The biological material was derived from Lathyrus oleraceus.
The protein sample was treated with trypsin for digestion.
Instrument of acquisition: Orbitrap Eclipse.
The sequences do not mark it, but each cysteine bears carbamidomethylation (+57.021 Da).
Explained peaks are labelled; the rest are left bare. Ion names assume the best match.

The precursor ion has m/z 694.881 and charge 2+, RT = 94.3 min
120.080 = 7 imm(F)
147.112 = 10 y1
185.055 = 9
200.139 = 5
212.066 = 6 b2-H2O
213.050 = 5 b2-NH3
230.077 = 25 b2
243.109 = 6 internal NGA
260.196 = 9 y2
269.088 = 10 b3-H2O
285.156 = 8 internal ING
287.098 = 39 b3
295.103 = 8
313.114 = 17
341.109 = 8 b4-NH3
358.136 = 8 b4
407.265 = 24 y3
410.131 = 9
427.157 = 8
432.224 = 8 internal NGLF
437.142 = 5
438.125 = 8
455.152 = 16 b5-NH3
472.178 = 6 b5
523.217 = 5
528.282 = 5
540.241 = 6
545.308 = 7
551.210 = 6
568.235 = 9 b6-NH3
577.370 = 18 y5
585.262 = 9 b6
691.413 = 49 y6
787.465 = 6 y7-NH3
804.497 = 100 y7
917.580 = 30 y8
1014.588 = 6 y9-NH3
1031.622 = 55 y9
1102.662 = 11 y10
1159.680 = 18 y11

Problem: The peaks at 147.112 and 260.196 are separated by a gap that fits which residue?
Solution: A gap of 113.084 fits leucine or isoleucine (L/I), residue mass 113.084.

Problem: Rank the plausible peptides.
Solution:
#1 DNGANIINGLFLK [0.99]